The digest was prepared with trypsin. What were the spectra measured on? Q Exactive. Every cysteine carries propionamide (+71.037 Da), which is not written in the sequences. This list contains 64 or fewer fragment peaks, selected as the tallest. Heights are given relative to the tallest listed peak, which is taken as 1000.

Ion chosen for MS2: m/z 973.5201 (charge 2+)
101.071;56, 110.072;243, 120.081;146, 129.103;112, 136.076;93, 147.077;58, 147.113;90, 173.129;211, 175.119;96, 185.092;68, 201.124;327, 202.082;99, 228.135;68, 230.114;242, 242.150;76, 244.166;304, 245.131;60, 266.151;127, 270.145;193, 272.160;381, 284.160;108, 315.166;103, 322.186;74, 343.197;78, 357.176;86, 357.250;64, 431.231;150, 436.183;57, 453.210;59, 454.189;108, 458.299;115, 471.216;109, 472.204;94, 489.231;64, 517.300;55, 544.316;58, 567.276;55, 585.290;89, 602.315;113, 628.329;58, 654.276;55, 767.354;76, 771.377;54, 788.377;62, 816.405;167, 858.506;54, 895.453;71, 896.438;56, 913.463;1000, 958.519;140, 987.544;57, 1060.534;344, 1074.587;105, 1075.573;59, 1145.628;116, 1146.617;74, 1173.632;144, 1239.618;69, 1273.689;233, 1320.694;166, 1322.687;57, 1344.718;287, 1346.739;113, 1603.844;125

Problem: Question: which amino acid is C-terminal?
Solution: It is lysine (K).

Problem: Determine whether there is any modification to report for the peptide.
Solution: None.

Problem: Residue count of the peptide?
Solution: Number of residues: 20.

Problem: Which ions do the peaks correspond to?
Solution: y_1 147.113; y_2 244.166; y_3 357.250; y_4 458.299; y_8 858.506; y_9 987.544; y_10 1074.587; y_11 1145.628; y_13 1273.689; y_14 1344.718; b_5 489.231; b_6 602.315; y_1-H2O 129.103; b_3-H2O 270.145; b_4-H2O 357.176; b_5-H2O 471.216; b_5-NH3 472.204; b_6-NH3 585.290; a_2 147.077; internal-AAS 230.114; internal-IAG 242.150; internal-LSN 315.166

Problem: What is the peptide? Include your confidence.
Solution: SSLSNIAGAASEGMLVTLPK
Est. probability: 98%
Other contenders: none in contention

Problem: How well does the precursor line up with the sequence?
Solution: Calculated m/z 973.5168 implies an error of +3.4 ppm.

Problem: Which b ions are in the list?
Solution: b5 and b6.

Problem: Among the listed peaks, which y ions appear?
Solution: y1, y2, y3, y4, y8, y9, y10, y11, y13 and y14.